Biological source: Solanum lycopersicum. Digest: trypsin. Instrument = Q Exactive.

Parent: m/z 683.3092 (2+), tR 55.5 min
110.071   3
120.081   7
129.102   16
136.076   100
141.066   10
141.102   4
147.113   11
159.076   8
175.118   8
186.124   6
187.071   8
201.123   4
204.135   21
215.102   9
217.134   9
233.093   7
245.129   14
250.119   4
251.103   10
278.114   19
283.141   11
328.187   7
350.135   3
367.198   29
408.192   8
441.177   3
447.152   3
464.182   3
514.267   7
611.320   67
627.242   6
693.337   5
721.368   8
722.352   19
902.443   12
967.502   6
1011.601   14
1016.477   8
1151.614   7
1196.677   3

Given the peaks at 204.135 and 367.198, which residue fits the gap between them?
They sit 163.063 apart, and that matches tyrosine (Y) (residue mass 163.063).

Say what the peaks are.
imm(Y) 136.08 | y5 611.32 | y3 367.20 | y2 204.14 | internal YN 278.11 | y6-NH3 722.35 | y1-H2O 129.10 | internal PF 245.13 | y7 902.44 | y1 147.11 | internal PF-CO 217.13 | y8 1016.48 | internal PFY 408.19 | b2 187.07 | a2 159.08 | y4 514.27 | imm(F) 120.08 | y2-H2O 186.12 | b5 627.24 | internal YN-CO 250.12 | internal YNY 441.18 | b3 350.14 | b4 464.18 | b4-NH3 447.15

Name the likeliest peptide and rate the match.
ADYNYQPFYGK (confident)

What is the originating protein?
Xyloglucan endotransglucosylase/hydrolase (A0A3Q7HWC3), residues 221 to 231.

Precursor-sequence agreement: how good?
Calculated m/z: 683.3091; error: +0.1 ppm.